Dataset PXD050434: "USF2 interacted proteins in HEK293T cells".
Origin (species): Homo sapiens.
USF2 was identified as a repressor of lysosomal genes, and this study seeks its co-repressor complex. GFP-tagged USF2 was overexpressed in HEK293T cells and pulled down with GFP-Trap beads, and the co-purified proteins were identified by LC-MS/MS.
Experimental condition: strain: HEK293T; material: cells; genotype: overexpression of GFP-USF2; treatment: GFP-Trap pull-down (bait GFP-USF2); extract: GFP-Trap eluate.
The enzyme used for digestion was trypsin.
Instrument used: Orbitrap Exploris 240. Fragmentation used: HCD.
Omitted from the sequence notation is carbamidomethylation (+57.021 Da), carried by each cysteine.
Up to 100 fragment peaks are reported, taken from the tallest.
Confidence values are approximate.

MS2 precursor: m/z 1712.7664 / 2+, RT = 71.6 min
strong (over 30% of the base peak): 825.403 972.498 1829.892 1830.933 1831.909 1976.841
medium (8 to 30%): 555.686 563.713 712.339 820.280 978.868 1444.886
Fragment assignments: 1829.892: y16, 972.498: y8, 825.403: y7, 712.339: y6
Ranked matches: {"NPTDEYLDAMMNEAPGPINFTMFLTMFGEK": "60%", "anything else": "40%"}
Neutral mass: 3423.518 Da